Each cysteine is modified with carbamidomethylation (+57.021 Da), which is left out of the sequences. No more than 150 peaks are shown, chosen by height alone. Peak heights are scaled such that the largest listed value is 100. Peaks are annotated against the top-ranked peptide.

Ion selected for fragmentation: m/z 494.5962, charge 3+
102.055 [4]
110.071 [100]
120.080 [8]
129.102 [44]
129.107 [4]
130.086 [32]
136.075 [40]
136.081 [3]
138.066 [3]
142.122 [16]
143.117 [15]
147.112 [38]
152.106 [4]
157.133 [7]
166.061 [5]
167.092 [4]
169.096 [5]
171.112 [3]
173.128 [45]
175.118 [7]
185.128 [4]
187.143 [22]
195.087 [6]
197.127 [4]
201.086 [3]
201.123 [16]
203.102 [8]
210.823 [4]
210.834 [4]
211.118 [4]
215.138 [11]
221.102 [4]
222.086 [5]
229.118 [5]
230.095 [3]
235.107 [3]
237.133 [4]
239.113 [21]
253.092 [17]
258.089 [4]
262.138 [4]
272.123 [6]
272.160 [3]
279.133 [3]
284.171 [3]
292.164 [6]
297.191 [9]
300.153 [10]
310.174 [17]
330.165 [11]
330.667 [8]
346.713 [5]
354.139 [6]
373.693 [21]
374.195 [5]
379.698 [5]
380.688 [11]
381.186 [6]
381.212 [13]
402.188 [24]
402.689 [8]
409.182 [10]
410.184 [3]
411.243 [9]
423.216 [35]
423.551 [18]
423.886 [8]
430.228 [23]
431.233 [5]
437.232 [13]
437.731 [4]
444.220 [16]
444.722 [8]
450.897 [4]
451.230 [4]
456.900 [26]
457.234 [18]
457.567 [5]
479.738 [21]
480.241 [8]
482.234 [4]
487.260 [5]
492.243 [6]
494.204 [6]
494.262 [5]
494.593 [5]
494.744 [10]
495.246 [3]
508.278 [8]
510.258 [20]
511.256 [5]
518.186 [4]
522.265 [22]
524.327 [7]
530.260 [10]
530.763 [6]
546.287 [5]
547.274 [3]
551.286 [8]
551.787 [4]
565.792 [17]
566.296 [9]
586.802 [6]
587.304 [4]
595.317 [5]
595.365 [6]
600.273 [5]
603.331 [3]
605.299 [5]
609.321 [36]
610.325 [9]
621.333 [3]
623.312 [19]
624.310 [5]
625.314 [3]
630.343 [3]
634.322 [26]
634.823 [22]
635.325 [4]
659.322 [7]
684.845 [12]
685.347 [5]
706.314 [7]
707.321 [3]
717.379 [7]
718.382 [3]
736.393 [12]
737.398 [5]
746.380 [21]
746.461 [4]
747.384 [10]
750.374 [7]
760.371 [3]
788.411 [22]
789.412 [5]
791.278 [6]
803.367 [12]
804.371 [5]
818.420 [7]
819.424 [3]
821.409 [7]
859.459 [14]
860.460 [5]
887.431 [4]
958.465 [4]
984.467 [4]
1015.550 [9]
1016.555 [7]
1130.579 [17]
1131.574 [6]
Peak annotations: 110.071 [Imm-H] | 129.102 [y_1-H2O] | 136.075 [Imm-Y] | 147.112 [y_1] | 609.321 [y_5] | 423.216 [y_11 3+] | 130.086 [y_1-NH3] | 456.900 [y_12 3+] | 634.322 [y_11 2+] | 634.823 [y_11 2+ isotope] | 187.143 [a_2] | 239.113 [int TH] | 746.380 [y_6] | 373.693 [y_6 2+] | 510.258 [y_4] | 623.312 [b_6] | 423.551 [y_11 3+ isotope] | 457.234 [y_12 3+ isotope] | 1130.579 [y_10] | 253.092 [int HD] | 565.792 [y_10 2+] | 310.174 [y_2] | 201.123 [int VE-CO] | 859.459 [y_7] | 437.232 [b_8 2+] | 381.212 [y_3] | 736.393 [b_7] | 684.845 [y_12 2+] | 215.138 [b_2] | 409.182 [int HDGV] | 747.384 [y_6 isotope] | 300.153 [int VEA] | 610.325 [y_5 isotope] | 1015.550 [y_9] | 566.296 [y_10 2+ isotope] | 423.886 [y_11 3+ 2nd isotope] | 551.286 [b_10 2+] | 508.278 [y_9 2+] | 1016.555 [y_9 isotope] | 492.243 [y_4-H2O] | 586.802 [b_11 2+] | 1131.574 [y_10 isotope] | 292.164 [y_2-H2O] | 354.139 [int THD] | 272.123 [int DGV] | 685.347 [y_12 2+ isotope] | 605.299 [b_6-H2O] | 511.256 [y_4 isotope] | 860.460 [y_7 isotope] | 494.593 [prec 3+] | 229.118 [int VE] | 624.310 [b_6 isotope] | 457.567 [y_12 3+ 2nd isotope] | 595.317 [a_6] | 737.398 [b_7 isotope] | 374.195 [y_6 2+ isotope] | 551.787 [b_10 2+ isotope] | 211.118 [int TH-CO] | 635.325 [y_11 2+ 2nd isotope] | 587.304 [b_11 2+ isotope] | 437.731 [b_8 2+ isotope] | 102.055 [Imm-E] | 197.127 [b_2-H2O] | 237.133 [int HV] | 221.102 [int TH-H2O] | 201.086 [int EA] | 625.314 [b_6 2nd isotope] | 235.107 [int AY] | 410.184 [int HDGV isotope]
Top hit: ITHDGVLHVEAYK [0.99]
Molecular formula: C67H104N18O20
Error: -0.4 ppm
Bond coverage: 11 of 12
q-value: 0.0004
Stretches of unproven order: G5-V6

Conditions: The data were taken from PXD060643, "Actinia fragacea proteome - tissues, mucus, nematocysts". Species: Actinia fragacea. Recorded for this sample: extract: SDT buffer protein extract, trypsin digest. Proteins were cut into peptides with trypsin. Tandem mass spectra were obtained on Q Exactive HF by means of HCD fragmentation.